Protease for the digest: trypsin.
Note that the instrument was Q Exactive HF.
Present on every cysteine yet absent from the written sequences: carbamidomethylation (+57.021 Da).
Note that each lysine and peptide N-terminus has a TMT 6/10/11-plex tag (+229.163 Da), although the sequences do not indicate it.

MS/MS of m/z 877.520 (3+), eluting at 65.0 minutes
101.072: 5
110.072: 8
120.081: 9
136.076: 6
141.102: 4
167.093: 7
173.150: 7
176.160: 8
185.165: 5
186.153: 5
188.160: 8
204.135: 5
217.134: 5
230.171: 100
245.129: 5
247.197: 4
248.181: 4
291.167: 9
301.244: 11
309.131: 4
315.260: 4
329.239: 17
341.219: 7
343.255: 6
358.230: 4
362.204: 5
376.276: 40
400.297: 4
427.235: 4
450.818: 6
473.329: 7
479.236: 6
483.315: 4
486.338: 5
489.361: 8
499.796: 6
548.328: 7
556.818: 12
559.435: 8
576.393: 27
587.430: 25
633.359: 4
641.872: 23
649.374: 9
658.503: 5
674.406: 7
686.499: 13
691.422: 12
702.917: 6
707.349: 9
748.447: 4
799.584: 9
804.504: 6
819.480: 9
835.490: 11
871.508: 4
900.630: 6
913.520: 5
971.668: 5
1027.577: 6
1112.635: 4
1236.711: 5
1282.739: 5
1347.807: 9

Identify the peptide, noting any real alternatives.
{"KVITAFNDDLNHLDSLK": "90%"}

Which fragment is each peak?
110.072 → Imm-H
120.081 → Imm-F
230.171 → intact tag
376.276 → y1
400.297 → b3++
450.818 → b4++
486.338 → b5++
489.361 → y2
559.435 → a1
576.393 → y3
587.430 → b1
633.359 → y9-H2O++
658.503 → a2
674.406 → b8++
686.499 → b2
691.422 → y4
799.584 → b3
804.504 → y5
871.508 → p-H2O+++
900.630 → b4
971.668 → b5
1347.807 → b8

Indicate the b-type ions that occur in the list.
b1, b2, b3, b4, b5 and b8.